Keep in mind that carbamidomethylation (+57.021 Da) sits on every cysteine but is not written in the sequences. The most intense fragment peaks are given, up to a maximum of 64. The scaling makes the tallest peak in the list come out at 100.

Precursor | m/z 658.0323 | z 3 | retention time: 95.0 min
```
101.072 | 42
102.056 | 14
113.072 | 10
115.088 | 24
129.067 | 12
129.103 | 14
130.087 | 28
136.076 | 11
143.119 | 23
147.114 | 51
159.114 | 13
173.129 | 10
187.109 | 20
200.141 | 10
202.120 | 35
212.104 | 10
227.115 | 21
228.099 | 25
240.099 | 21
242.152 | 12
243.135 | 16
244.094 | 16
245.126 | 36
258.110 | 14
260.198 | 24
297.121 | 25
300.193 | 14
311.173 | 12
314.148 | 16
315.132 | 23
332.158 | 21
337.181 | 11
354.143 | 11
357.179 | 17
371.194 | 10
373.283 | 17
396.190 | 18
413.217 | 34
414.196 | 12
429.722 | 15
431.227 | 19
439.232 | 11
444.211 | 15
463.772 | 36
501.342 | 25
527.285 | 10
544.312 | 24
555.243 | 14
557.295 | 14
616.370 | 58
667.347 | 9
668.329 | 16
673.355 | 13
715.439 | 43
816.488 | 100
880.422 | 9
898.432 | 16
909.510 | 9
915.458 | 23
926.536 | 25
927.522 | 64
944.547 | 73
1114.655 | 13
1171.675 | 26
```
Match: SR[+0.9840]SVIEQGGIQTVDQLIK
P(correct): 99%
Monoisotopic mass: 1971.0637 Da | Mass error: +5.8 ppm | Protein: Programmed cell death 6-interacting protein (PDCD6IP, Q8WUM4) | Residues: 421-438
Fragment annotation:
147.114	y1
260.198	y2
373.283	y3
501.342	y4
616.370	y5
715.439	y6
816.488	y7
944.547	y8
1114.655	y10
1171.675	y11
245.126	b2
332.158	b3
431.227	b4
544.312	b5
673.355	b6
337.181	b6++
429.722	b8++
915.458	b9
129.103	y1-H2O
130.087	y1-NH3
926.536	y8-H2O
927.522	y8-NH3
463.772	y8-H2O++
227.115	b2-H2O
228.099	b2-NH3
314.148	b3-H2O
315.132	b3-NH3
413.217	b4-H2O
414.196	b4-NH3
527.285	b5-NH3
898.432	b9-NH3
159.114	int. SV-CO
187.109	int. SV
240.099	int. EQ-H2O
242.152	int. IQ
243.135	int. IE
244.094	int. DQ
258.110	int. EQ
300.193	int. SVI
357.179	int. DQL
371.194	int. IEQ
444.211	int. QTVD
101.072	imm Q
102.056	imm E

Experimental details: The sample was sourced from Homo sapiens. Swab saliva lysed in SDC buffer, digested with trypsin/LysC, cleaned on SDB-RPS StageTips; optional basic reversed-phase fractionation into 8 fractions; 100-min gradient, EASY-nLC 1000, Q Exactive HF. The sample: material: saliva; clinical group: healthy; fraction: 5. Peptides were produced with trypsin as the protease. Spectra were acquired by HCD fragmentation.